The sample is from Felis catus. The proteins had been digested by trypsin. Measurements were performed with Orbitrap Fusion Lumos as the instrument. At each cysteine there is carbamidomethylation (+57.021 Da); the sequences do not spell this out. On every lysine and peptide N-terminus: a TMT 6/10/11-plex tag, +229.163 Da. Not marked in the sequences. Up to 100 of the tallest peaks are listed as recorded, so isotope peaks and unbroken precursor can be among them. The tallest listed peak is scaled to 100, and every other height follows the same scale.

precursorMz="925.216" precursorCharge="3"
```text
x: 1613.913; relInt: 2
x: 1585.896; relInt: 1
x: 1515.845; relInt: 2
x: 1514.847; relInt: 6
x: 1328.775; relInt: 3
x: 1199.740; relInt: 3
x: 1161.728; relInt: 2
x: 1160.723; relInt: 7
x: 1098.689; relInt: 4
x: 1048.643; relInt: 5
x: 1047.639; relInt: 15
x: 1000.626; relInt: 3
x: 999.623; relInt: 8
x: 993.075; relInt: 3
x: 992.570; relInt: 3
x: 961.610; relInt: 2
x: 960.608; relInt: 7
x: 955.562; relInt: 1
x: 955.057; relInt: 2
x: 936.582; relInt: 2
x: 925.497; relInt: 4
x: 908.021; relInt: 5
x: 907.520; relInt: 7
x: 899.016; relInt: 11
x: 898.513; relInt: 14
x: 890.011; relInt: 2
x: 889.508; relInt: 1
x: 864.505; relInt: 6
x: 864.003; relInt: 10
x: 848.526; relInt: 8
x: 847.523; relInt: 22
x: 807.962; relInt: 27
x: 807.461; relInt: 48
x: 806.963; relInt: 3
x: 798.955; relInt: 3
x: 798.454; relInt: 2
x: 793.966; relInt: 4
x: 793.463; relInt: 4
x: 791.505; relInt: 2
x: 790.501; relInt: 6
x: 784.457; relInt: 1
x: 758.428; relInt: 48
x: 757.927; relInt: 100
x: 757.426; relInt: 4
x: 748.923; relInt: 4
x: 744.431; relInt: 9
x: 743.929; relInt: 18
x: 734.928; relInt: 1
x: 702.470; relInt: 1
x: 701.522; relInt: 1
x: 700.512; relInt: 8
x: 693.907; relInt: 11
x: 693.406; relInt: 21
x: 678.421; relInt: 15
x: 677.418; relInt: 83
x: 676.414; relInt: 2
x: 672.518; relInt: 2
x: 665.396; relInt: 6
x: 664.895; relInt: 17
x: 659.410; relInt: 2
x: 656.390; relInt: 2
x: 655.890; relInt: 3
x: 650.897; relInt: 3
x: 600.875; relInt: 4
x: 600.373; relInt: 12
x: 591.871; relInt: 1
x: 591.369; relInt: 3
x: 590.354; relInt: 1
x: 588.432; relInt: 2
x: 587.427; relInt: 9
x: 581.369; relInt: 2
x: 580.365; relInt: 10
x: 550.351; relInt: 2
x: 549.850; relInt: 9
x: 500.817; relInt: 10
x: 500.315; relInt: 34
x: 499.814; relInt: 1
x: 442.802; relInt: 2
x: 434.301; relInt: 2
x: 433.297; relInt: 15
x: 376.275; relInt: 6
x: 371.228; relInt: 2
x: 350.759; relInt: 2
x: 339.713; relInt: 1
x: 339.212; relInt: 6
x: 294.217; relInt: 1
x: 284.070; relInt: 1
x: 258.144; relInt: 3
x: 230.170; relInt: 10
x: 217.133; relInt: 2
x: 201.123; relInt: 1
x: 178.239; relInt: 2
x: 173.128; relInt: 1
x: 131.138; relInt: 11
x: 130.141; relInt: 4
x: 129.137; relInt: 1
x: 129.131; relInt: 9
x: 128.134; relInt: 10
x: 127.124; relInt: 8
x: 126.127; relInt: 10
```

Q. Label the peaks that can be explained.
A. tag reporter (126.127), tag reporter (127.124), tag reporter (128.134), tag reporter (129.131), tag reporter (129.137), tag reporter (130.141), tag reporter (131.138), VT-CO internal (173.128), VT internal (201.123), cleaved tag (230.170), SLG internal (258.144), b1²⁺ (294.217), y4²⁺ (339.212), y4²⁺+i (339.713), b2²⁺ (350.759), ISLG internal (371.228), y1 (376.275), y2 (433.297), y2+i (434.301), b4²⁺ (442.802), b5²⁺ (500.315), b5²⁺+i (500.817), b6²⁺ (549.850), b6²⁺+i (550.351), y3 (580.365), y3+i (581.369), b1 (587.427), b1+i (588.432), b7-H2O²⁺ (591.369), b7-H2O²⁺+i (591.871), b7²⁺ (600.373), b7²⁺+i (600.875), b8-H2O²⁺ (655.890), b8-H2O²⁺+i (656.390), y4-H2O (659.410), b8²⁺ (664.895), b8²⁺+i (665.396), a2 (672.518), y4 (677.418), y4+i (678.421), b9²⁺ (693.406), b9²⁺+i (693.907), b2 (700.512), b10-H2O²⁺ (748.923), b10²⁺ (757.927), b10²⁺+i (758.428), y5 (790.501), y5+i (791.505), b11-H2O²⁺ (798.454), b11-NH3²⁺ (798.955), b11²⁺ (807.461), b11²⁺+i (807.962), y6 (847.523), y6+i (848.526), b12²⁺ (864.003), b12²⁺+i (864.505), b13-H2O²⁺ (898.513), b13-H2O²⁺+i (899.016), b13²⁺ (907.520), b13²⁺+i (908.021), b14-H2O²⁺ (955.057), b14-H2O²⁺+i (955.562), y7 (960.608), y7+i (961.610), b15²⁺ (992.570), b15²⁺+i (993.075), b5 (999.623), b5+i (1000.626), y8 (1047.639), y8+i (1048.643), b6 (1098.689), y9 (1160.723), y9+i (1161.728), b7 (1199.740), b8 (1328.775), b10 (1514.847), b10+i (1515.845), b11 (1613.913)

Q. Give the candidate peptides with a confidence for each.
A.
- KLPSDVTEGEVISLGLPFGK (0.99)

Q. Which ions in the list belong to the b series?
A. b1, b2, b4, b5, b6, b7, b8, b9, b10, b11, b12, b13 and b15.

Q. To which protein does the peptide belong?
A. Polypyrimidine tract-binding protein 1 (PTBP1, A0ABI8A651), residues 132 to 151.

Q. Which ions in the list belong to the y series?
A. y1, y2, y3, y4, y5, y6, y7, y8 and y9.